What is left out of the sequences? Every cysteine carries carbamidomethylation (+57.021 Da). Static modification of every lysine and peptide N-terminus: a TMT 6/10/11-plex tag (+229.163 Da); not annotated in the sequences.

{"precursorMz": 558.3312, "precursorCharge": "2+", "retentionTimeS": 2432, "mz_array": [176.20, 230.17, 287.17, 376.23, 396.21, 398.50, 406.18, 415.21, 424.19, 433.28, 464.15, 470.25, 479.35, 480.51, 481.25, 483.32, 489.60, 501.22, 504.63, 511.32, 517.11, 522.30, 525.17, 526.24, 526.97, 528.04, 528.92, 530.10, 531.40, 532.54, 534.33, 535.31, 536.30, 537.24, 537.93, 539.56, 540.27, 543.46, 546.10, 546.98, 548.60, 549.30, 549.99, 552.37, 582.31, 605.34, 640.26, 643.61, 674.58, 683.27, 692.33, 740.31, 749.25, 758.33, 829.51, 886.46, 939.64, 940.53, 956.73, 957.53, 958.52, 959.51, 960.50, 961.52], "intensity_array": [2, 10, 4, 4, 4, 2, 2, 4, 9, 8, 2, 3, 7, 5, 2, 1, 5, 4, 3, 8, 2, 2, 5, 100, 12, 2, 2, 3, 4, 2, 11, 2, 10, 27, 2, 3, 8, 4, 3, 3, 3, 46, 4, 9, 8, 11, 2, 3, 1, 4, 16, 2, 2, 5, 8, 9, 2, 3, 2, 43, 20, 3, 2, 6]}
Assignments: 376.23 y1 +K, 433.28 y2 +G, 534.33 y3 +T, 605.34 y4 +A, 692.33 y5 +S, 829.51 y6 +H, 287.17 b1 +G, 424.19 b2 +H, 511.32 b3 +S, 582.31 b4 +A, 683.27 b5 +T, 740.31 b6 +G, 406.18 b2-H2O, 396.21 a2, 483.32 a3, 549.30 precursor-H2O 2+, 535.31 y3 M+1
Peptide matches:
- GHSATGK	99%
Modified residues: only the fixed ones; Theoretical neutral mass: 1114.6501 Da; Precursor error: -2.0 ppm; Intensity explained: 29%; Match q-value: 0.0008; Order taken from the database: none

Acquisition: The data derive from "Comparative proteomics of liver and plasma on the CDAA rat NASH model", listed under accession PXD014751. The specimen is from Rattus norvegicus. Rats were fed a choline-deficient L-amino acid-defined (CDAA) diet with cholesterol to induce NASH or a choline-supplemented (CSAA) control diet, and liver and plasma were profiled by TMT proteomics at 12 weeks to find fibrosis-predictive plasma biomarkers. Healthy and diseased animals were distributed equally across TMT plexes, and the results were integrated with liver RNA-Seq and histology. Sample conditions: strain: Han Wistar (RjHan:WI); time: 12 weeks on diet; diet: CDAA and CSAA animals mixed in one TMT plex. Proteolysis was carried out with trypsin. Mass spectrometer Orbitrap Fusion Lumos, fragmentation CID. Fragments were measured at unit resolution, so match them within 0.5 m/z.